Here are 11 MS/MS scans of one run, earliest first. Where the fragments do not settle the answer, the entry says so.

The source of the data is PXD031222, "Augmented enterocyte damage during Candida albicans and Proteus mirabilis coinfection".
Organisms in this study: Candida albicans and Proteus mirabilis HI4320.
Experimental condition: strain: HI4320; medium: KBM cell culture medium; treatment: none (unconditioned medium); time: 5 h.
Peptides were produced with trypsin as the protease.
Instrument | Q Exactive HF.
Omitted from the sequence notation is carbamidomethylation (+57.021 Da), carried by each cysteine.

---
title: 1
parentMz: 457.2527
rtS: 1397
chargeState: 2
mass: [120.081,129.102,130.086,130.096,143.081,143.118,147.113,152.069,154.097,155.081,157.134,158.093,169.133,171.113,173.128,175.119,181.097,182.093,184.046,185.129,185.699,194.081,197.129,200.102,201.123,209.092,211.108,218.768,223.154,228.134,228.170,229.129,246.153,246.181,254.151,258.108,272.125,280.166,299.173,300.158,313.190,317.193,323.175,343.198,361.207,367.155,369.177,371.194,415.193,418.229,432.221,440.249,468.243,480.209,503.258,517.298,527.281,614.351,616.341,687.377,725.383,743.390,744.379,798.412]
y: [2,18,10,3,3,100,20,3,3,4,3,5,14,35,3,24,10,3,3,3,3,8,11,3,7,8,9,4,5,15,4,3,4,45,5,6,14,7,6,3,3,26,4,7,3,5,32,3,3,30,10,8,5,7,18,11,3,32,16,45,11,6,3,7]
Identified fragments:
- y1-H2O, 129.10
- y1-NH3, 130.09
- a2, 143.12
- y1, 147.11
- PV-CO internal, 169.13
- b2, 171.11
- PV internal, 197.13
- y2-H2O, 228.17
- y2, 246.18
- PVG internal, 254.15
- VGD internal, 272.13
- b3, 300.16
- y3-H2O, 343.20
- y3, 361.21
- PVGD internal, 369.18
- VGDV internal, 371.19
- y4, 418.23
- PVGDV internal, 468.24
- y5, 517.30
- y6, 614.35
- y7-H2O, 725.38
- y7, 743.39
Proposed sequence: AVEPVGDVK (high, 99%)
Calculated monoisotopic mass: 912.4916 Da
Mass error: -0.9 ppm
Backbone bonds with an ion: 7 of 8
Order not shown by the fragments: A1-V2
Probably co-isolated: VQALADAAR (2+), giving y1 175.12, b2 228.13, y2 246.15, b3 299.17, y3 317.19, y4 432.22, y5 503.26, y6 616.34, y7 687.38

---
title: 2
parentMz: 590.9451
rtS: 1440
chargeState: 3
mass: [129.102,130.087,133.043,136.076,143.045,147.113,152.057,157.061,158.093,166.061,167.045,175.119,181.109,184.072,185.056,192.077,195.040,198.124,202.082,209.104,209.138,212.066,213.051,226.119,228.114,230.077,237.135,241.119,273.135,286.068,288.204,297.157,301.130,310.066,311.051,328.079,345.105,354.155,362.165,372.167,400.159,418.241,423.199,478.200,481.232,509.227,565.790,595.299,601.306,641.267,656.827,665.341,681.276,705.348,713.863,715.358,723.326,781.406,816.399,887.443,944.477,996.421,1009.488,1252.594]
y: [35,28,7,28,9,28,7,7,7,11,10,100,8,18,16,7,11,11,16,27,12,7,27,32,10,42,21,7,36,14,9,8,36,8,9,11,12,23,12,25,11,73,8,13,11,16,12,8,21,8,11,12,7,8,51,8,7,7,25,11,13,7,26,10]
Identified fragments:
- y1-NH3, 158.09
- y1, 175.12
- a2, 202.08
- b2-H2O, 212.07
- b2-NH3, 213.05
- b2, 230.08
- PQA internal, 297.16
- b3-NH3, 328.08
- b3, 345.11
- y3, 418.24
- y9++, 565.79
- y10++, 601.31
- y11-NH3++, 656.83
- y11++, 665.34
- y12-NH3++, 705.35
- y12++, 713.86
- y6, 816.40
Proposed sequence: NDDPQAASRPWDKDR (high, 99%)
Calculated monoisotopic mass: 1769.8081 Da
Mass error: +3.0 ppm
Backbone bonds with an ion: 8 of 14
Order not shown by the fragments: N1-D2, A7-R9, P10-D12, K13-D14

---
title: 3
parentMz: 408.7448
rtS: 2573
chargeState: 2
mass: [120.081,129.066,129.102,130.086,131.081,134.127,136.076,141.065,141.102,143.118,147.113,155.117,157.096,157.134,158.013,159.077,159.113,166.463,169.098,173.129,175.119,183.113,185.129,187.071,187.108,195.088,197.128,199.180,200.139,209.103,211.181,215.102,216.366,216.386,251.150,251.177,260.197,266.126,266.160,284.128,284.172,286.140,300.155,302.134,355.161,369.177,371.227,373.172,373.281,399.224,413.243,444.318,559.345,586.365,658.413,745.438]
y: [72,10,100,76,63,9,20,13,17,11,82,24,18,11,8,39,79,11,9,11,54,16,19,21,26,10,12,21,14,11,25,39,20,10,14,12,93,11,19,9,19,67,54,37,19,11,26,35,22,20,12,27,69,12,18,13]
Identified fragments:
- y1-H2O, 129.10
- y1-NH3, 130.09
- a2, 131.08
- b2-H2O, 141.07
- y1, 147.11
- b2, 159.08
- y2, 260.20
- VDA internal, 286.14
- DAI internal, 300.16
- SVD internal, 302.13
- b4-H2O, 355.16
- b4, 373.17
- y3, 373.28
- VDAI internal, 399.22
- DAIL internal, 413.24
- y4, 444.32
- y5, 559.35
- y6, 658.41
Proposed sequence: ASVDAILK (high, 99%)
Calculated monoisotopic mass: 815.4753 Da
Mass error: -0.3 ppm
Backbone bonds with an ion: 6 of 7
Order not shown by the fragments: A1-S2

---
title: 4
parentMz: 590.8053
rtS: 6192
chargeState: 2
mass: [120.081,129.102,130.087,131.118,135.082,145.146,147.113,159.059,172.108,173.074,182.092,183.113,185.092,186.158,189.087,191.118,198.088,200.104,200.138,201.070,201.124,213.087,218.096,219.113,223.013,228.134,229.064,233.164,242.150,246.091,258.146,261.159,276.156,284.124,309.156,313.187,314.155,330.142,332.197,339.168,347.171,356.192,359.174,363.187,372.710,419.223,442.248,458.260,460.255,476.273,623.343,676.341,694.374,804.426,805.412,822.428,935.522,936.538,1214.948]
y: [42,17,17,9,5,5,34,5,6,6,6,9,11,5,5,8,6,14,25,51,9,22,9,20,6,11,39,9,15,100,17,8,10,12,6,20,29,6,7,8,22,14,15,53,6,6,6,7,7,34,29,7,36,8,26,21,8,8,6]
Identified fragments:
- immonium F, 120.08
- y1-H2O, 129.10
- y1-NH3, 130.09
- y1, 147.11
- QA-CO internal, 172.11
- LS-H2O internal, 183.11
- AF-CO internal, 191.12
- QA internal, 200.10
- NI-CO internal, 200.14
- LS internal, 201.12
- a2, 218.10
- AF internal, 219.11
- NI internal, 228.13
- b2-NH3, 229.06
- FL-CO internal, 233.16
- IQ internal, 242.15
- b2, 246.09
- y2-H2O, 258.15
- FL internal, 261.16
- y2, 276.16
- IQA internal, 313.19
- AFL internal, 332.20
- QAF internal, 347.17
- NIQ internal, 356.19
- b3, 359.17
- y3, 363.19
- y4-H2O, 458.26
- IQAF internal, 460.26
- y4, 476.27
- y5, 623.34
- y6, 694.37
- y7-H2O, 804.43
- y7-NH3, 805.41
- y7, 822.43
- y8, 935.52
Proposed sequence: MNIQAFLSEK (high, 99%)
Calculated monoisotopic mass: 1179.5958 Da
Mass error: +0.2 ppm
Backbone bonds with an ion: 8 of 9
Order not shown by the fragments: M1-N2

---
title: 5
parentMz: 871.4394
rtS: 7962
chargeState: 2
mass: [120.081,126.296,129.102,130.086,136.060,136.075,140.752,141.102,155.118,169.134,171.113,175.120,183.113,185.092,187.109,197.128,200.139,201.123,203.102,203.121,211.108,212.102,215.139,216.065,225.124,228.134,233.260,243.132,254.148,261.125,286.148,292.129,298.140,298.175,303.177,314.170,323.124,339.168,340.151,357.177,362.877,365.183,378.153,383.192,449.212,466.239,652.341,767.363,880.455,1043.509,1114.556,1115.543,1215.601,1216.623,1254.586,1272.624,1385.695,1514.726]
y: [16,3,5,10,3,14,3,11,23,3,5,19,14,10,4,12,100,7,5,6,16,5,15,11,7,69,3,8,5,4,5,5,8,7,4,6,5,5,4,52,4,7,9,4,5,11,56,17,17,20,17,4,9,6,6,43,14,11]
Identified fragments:
- immonium Y, 136.08
- IG internal, 171.11
- y1, 175.12
- SV internal, 187.11
- a2, 200.14
- b2-NH3, 211.11
- IE-CO internal, 215.14
- IE-H2O internal, 225.12
- b2, 228.13
- IE internal, 243.13
- y2-NH3, 286.15
- YQ internal, 292.13
- y2, 303.18
- b3-H2O, 339.17
- b3-NH3, 340.15
- b3, 357.18
- y3-NH3, 449.21
- y3, 466.24
- y5, 652.34
- y6, 767.36
- y7, 880.46
- y8, 1043.51
- y9, 1114.56
- y10, 1215.60
- y11-H2O, 1254.59
- y11, 1272.62
- y12, 1385.70
- y13, 1514.73
Proposed sequence: NIEIGTAYLDSVYQR (high, 99%)
Calculated monoisotopic mass: 1740.8683 Da
Mass error: -2.3 ppm
Backbone bonds with an ion: 12 of 14
Order not shown by the fragments: N1-I2, S11-V12

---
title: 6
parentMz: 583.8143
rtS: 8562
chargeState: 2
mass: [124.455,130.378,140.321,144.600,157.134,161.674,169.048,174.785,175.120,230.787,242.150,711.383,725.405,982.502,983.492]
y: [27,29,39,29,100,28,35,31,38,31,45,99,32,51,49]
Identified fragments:
- a2, 157.13
- y1, 175.12
- b3, 242.15
- y5, 711.38
- y8, 982.50
Proposed sequence: ALGVDFFLER (fairly high, 90%)
Calculated monoisotopic mass: 1165.6132 Da
Mass error: +0.8 ppm
Backbone bonds with an ion: 4 of 9
Order not shown by the fragments: A1-L2, V4-D5, F6-E9

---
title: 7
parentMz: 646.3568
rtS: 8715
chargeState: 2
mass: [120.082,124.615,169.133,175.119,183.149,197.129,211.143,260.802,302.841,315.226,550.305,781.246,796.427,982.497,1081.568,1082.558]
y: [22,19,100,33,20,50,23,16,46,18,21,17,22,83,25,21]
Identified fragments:
- immonium F, 120.08
- PV-CO internal, 169.13
- y1, 175.12
- a2, 183.15
- PV internal, 197.13
- b2, 211.14
- y4, 550.31
- y6, 796.43
- y8, 982.50
- y9, 1081.57
Proposed sequence: IPVGEFVLFDR (high, 99%)
Calculated monoisotopic mass: 1290.6972 Da
Mass error: +1.4 ppm
Backbone bonds with an ion: 5 of 10
Order not shown by the fragments: I1-P2, G4-E5, F6-V7, L8-D10

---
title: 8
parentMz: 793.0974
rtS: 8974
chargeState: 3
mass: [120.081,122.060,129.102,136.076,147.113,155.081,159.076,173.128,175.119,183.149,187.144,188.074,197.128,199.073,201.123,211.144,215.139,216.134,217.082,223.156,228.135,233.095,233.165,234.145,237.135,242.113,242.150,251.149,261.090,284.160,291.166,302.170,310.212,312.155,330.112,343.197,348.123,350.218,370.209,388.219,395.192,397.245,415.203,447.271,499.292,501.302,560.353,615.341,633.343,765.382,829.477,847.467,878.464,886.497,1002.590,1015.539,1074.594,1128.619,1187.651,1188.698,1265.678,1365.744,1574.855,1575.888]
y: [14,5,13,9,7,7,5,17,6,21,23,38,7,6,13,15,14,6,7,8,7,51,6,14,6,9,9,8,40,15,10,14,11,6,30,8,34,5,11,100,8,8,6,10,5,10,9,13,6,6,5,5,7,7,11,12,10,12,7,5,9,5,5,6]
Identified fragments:
- y1-H2O, 129.10
- y1, 147.11
- PG internal, 155.08
- GT internal, 159.08
- SL-CO internal, 173.13
- PI-CO internal, 183.15
- LT-CO internal, 187.14
- LT-H2O internal, 197.13
- ES-H2O internal, 199.07
- SL internal, 201.12
- PI internal, 211.14
- LT internal, 215.14
- y2-H2O, 216.13
- ES internal, 217.08
- HI-CO internal, 223.16
- IN internal, 228.14
- a2, 233.10
- y2, 234.15
- VH internal, 237.14
- PGS internal, 242.11
- y5-H2O++, 242.15
- HI internal, 251.15
- b2, 261.09
- SLT-H2O internal, 284.16
- y3, 291.17
- SLT internal, 302.17
- PIV internal, 310.21
- b3-H2O, 330.11
- TLQ internal, 343.20
- b3, 348.12
- IVH internal, 350.22
- y4-H2O, 370.21
- y4, 388.22
- PIVH internal, 447.27
- y5, 501.30
- PIVHI internal, 560.35
- y6, 615.34
- y12++, 633.34
- y8, 829.48
- y9, 886.50
- y10, 1015.54
- y11, 1128.62
- y12, 1265.68
Proposed sequence: MESLTLQPIVHIEGTINLPGSK (high, 99%)
Calculated monoisotopic mass: 2376.2723 Da
Mass error: -0.8 ppm
Backbone bonds with an ion: 13 of 21
Order not shown by the fragments: M1-E2, L4-V10, T15-I16

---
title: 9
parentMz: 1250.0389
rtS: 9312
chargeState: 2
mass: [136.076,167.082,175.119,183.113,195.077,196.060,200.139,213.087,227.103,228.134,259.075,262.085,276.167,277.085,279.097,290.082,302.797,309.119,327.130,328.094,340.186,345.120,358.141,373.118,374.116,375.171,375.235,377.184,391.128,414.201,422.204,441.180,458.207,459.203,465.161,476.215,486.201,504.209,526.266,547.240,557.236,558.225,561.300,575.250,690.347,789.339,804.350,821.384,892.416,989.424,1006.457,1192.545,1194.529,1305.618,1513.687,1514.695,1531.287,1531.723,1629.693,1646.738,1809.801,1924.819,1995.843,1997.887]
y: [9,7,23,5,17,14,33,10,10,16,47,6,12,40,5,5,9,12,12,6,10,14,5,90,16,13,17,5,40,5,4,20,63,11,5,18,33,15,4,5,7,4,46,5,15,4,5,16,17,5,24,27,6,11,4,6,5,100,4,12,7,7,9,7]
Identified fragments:
- immonium Y, 136.08
- y1, 175.12
- NI-CO internal, 200.14
- b2-CH4SO, 213.09
- PE internal, 227.10
- NI internal, 228.13
- b2-H2O, 259.08
- M[Oxidation]N internal, 262.09
- y2, 276.17
- b2, 277.09
- DY internal, 279.10
- b3-CH4SO, 327.13
- PEL internal, 340.19
- b3-H2O, 373.12
- M[Oxidation]NI internal, 375.17
- y3, 375.24
- b3, 391.13
- NIAD internal, 414.20
- ADYD internal, 465.16
- a4, 476.22
- b4-H2O, 486.20
- b4, 504.21
- PELW internal, 526.27
- b5-H2O, 557.24
- b5-NH3, 558.23
- y5, 561.30
- b5, 575.25
- y6, 690.35
- b7-CH4SO, 789.34
- y7-NH3, 804.35
- y7, 821.38
- y8, 892.42
- y9-NH3, 989.42
- y9, 1006.46
- y10, 1192.55
- y11, 1305.62
- y13-H2O, 1513.69
- y13-NH3, 1514.70
- y13, 1531.72
- y14-NH3, 1629.69
- y14, 1646.74
- y15, 1809.80
- y16, 1924.82
- b17, 1995.84
Proposed sequence: EM[Oxidation]NIADYDPELWNAMEGEVTR (high, 99%)
Calculated monoisotopic mass: 2498.0730 Da
Mass error: -3.9 ppm
Backbone bonds with an ion: 18 of 20
Order not shown by the fragments: E1-M2, P9-E10

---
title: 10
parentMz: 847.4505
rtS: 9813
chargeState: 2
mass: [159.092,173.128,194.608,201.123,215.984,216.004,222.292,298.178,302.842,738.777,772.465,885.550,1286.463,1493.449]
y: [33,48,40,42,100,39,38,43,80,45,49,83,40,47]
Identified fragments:
- y8, 772.47
- y9, 885.55
Proposed sequence: AAGM[Oxidation]FDTVLLAIAASAR (low, 60%); alternatively none of these (low, 40%)

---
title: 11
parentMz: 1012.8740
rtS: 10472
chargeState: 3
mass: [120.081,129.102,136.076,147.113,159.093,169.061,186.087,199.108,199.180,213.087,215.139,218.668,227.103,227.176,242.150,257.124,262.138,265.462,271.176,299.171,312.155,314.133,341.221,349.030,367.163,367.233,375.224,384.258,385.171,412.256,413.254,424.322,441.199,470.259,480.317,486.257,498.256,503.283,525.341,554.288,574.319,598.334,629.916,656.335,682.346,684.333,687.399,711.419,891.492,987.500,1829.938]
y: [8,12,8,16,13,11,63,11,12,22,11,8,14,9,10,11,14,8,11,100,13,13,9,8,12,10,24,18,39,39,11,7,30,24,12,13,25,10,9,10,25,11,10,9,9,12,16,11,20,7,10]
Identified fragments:
- immonium F, 120.08
- y1-H2O, 129.10
- y1, 147.11
- immonium W, 159.09
- b2-NH3, 169.06
- b2, 186.09
- PE-CO internal, 199.11
- LI-CO internal, 199.18
- PD internal, 213.09
- PE internal, 227.10
- LI internal, 227.18
- IQ internal, 242.15
- QQ internal, 257.12
- y2, 262.14
- a3, 271.18
- b3, 299.17
- PDV internal, 312.16
- PES internal, 314.13
- y3, 375.22
- a4, 384.26
- PESA internal, 385.17
- b4, 412.26
- IIW internal, 413.25
- PDVE internal, 441.20
- VEIQ internal, 470.26
- y4-NH3, 486.26
- PESAI internal, 498.26
- y4, 503.28
- b5, 525.34
- y5, 574.32
- y6, 687.40
- b6, 711.42
- y8, 891.49
Proposed sequence: ANLIIWPESAIPDVEIQQQGFLAQLDK (fairly high, 90%)
Calculated monoisotopic mass: 3035.5968 Da
Mass error: +1.1 ppm
Backbone bonds with an ion: 12 of 26
Order not shown by the fragments: A1-N2, P7-Q19, G20-F21